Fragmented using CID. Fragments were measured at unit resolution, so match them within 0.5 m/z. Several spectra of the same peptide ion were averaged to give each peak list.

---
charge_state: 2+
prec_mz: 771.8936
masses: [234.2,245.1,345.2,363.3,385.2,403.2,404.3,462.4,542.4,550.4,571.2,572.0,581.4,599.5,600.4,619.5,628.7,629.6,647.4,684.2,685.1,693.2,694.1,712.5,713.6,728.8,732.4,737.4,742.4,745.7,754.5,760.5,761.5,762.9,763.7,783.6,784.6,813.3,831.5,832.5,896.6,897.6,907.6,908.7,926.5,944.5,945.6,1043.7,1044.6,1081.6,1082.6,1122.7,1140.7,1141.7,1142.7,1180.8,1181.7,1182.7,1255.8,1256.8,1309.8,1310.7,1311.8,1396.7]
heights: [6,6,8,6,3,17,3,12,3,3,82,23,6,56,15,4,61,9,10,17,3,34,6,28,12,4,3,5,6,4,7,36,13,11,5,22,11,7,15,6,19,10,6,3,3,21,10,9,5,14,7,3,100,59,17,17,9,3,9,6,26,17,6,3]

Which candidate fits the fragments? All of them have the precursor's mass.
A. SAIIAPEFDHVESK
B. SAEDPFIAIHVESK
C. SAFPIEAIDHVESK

SAEDPFIAIHVESK (B). Per candidate, the matched b and y ions number 12 for A, 23 for B and 15 for C.

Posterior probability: 99%
Annotation:
234.2: y2+
345.2: y3-H2O+
363.3: y3+
385.2: b4-H2O+
403.2: b4+
404.3: b4+ iso1
462.4: y4+
571.2: y10++
581.4: y5-H2O+
599.5: y5+
600.4: y5+ iso1
628.7: y11++
647.4: b6+
684.2: y12-H2O++
693.2: y12++
712.5: y6+
713.6: y6+ iso1
732.4: a7+
742.4: b7-H2O+
760.5: b7+
761.5: b7+ iso1
762.9: precursor-H2O++
783.6: y7+
784.6: y7+ iso1
831.5: b8+
832.5: b8+ iso1
896.6: y8+
897.6: y8+ iso1
926.5: b9-H2O+
944.5: b9+
945.6: b9+ iso1
1043.7: y9+
1044.6: y9+ iso1
1081.6: b10+
1082.6: b10+ iso1
1122.7: y10-H2O+
1140.7: y10+
1141.7: y10+ iso1
1180.8: b11+
1181.7: b11+ iso1
1255.8: y11+
1256.8: y11+ iso1
1309.8: b12+
1310.7: b12+ iso1
1396.7: b13+